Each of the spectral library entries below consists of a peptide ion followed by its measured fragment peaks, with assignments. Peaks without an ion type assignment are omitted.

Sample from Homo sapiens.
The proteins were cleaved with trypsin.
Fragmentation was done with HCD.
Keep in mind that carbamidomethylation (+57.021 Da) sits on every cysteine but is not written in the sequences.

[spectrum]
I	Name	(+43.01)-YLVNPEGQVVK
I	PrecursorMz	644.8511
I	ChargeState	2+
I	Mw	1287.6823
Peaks
{101.071, 4} imm. Q
{129.102, 8} y_1-H2O
{130.086, 6} y_1-NH3
{136.076, 54} imm. Y
{147.113, 14} y_1
{179.082, 49} a_1
{185.165, 8} internal LV-CO
{207.076, 100} b_1
{213.160, 7} internal LV
{214.119, 8} internal VN
{227.103, 4} internal PE
{228.134, 13} internal QV
{246.181, 4} y_2
{292.166, 7} a_2
{320.161, 79} b_2
{327.203, 7} internal LVN
{378.716, 11} y_7^2
{412.181, 7} internal PEGQ
{419.229, 11} b_3
{530.330, 12} y_5
{610.320, 8} internal PEGQVV
{659.375, 4} y_6
{756.424, 73} y_7
{853.443, 9} y_8-NH3
{870.468, 55} y_8
{969.536, 27} y_9
{1082.619, 5} y_10
Reliability: 99%